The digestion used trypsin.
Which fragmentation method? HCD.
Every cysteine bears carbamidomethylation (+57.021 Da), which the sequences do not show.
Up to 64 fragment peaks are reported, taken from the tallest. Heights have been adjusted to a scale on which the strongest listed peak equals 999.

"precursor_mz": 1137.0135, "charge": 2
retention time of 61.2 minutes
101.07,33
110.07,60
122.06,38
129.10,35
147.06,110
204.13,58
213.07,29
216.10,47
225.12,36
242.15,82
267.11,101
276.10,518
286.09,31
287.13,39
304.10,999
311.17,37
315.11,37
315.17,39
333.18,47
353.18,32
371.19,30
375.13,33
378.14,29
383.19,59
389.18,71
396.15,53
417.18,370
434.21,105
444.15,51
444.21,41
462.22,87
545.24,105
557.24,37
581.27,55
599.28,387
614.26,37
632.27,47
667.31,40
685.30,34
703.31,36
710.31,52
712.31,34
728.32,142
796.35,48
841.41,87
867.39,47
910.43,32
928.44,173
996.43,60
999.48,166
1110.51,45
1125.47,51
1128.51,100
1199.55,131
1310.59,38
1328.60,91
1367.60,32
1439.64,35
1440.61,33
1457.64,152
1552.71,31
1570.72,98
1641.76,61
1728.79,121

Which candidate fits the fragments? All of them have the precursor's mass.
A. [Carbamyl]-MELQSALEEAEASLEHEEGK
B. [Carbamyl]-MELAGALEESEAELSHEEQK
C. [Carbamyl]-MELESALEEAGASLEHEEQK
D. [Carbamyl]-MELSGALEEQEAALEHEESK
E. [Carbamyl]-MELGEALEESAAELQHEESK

A ([Carbamyl]-MELQSALEEAEASLEHEEGK). Matched b and y ion counts: 20 for A, 6 for B, 3 for C, 4 for D and 3 for E.

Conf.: 0.99
Labelled peaks: 204.13 = y2, 333.18 = y3, 462.22 = y4, 599.28 = y5, 728.32 = y6, 841.41 = y7, 928.44 = y8, 999.48 = y9, 1128.51 = y10, 1199.55 = y11, 1328.60 = y12, 1457.64 = y13, 1570.72 = y14, 1641.76 = y15, 1728.79 = y16, 304.10 = b2, 417.18 = b3, 545.24 = b4, 632.27 = b5, 703.31 = b6, 129.10 = y1-H2O, 315.17 = y3-H2O, 444.21 = y4-H2O, 581.27 = y5-H2O, 710.31 = y6-H2O, 910.43 = y8-H2O, 1110.51 = y10-H2O, 1310.59 = y12-H2O, 1439.64 = y13-H2O, 1440.61 = y13-NH3, 1552.71 = y14-H2O, 286.09 = b2-H2O, 614.26 = b5-H2O, 685.30 = b6-H2O, 147.06 = a1, 276.10 = a2, 389.18 = a3, 216.10 = int. QS, 242.15 = int. LQ, 267.11 = int. EH, 287.13 = int. QSA, 353.18 = int. ELQ-H2O, 371.19 = int. ELQ, 378.14 = int. EHE-H2O, 396.15 = int. EHE, 101.07 = imm. Q, 110.07 = imm. H